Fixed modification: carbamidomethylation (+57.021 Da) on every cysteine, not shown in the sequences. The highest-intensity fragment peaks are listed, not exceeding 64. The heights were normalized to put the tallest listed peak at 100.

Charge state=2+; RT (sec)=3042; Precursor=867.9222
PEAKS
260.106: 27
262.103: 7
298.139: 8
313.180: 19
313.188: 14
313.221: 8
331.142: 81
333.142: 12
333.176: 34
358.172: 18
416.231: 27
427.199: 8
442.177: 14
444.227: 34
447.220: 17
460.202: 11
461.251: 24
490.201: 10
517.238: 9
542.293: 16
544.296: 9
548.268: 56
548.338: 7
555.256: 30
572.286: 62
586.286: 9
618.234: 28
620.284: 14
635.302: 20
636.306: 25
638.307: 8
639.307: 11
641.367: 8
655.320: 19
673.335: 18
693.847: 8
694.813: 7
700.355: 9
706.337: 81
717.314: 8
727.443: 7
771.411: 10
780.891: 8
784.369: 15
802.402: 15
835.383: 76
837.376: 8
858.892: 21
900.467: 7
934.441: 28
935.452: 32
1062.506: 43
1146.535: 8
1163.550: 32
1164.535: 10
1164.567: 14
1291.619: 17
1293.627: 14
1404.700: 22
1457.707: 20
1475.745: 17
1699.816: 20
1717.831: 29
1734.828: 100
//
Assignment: MQALQTQVEASTNN[Deamidated]AK
Match confidence: 0.80
Close rivals: MQALQTQVEASTN[Deamidated]NAK, probability 0.15
Labelled peaks under the best match: 1734.828: prec; 331.142: b3; 706.337: y7; 835.383: y8; 572.286: b5; 548.268: y5; 1062.506: y10; 333.176: y3; 444.227: b4; 935.452: y9+i; 1163.550: y11; 555.256: b5-NH3; 934.441: y9; 260.106: b2; 416.231: a4; 1404.700: y13; 635.302: y6; 1457.707: y14-H2O; 655.320: b6-H2O; 673.335: b6; 358.172: internal QTQ; 447.220: y4; 1291.619: y12; 1475.745: y14; 784.369: b7-NH3; 802.402: y15(2+); 313.188: internal QAL; 544.296: a5; 693.847: y13-H2O(2+); 427.199: b4-NH3; 1146.535: y11-NH3; 900.467: b8

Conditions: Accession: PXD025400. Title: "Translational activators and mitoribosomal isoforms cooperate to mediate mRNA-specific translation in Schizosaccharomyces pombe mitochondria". The specimen is from Schizosaccharomyces pombe 927. The study identifies translational activators (Cbp7, Cbp8) and partners controlling Cytb and Cox1 synthesis in fission yeast mitochondria. cMyc-tagged Cbp7, Mrh5 and Ppr4 were immunoprecipitated from mitochondrial extracts, with an untagged wild type as control, and co-purifying proteins were identified by LC-MS/MS. The sample: material: mitochondria; extract: anti-cMyc immunoprecipitate. Protein cleavage by trypsin. Instrument for these spectra: timsTOF Pro.